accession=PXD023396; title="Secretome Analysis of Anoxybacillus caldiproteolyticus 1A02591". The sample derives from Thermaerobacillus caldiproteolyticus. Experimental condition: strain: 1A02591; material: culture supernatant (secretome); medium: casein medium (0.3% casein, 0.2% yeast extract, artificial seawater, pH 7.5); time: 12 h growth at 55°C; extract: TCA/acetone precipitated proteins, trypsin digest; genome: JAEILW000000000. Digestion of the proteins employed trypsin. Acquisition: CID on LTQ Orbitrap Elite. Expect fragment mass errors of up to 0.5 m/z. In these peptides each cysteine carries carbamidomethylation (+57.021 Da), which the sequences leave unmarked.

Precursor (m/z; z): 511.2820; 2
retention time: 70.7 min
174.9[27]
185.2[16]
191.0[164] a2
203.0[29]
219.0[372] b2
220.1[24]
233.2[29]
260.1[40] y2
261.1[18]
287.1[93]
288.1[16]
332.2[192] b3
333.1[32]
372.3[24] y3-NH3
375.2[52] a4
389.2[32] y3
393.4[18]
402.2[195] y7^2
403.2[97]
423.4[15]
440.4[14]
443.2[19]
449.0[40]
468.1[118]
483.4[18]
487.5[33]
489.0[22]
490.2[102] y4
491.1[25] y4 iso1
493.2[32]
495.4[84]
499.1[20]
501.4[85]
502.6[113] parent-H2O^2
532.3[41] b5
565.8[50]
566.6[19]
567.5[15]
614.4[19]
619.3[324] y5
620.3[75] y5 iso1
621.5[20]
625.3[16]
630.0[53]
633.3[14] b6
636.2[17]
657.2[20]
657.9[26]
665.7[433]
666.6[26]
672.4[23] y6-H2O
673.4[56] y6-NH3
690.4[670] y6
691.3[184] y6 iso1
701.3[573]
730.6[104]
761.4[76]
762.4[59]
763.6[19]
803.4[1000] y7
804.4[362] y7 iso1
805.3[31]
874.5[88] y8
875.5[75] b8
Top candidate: FALAETELK
Estimated probability: 0.99
Modifications: none
Calculated monoisotopic mass: 1020.5492 Da
Mass error: +0.3 ppm
Bonds covered: 8 of 8
From protein: M3 family oligoendopeptidase (HNR31_001020, A0A7V9Z563)
Protein positions: 113-121
Neutral mass: 1020.549 Da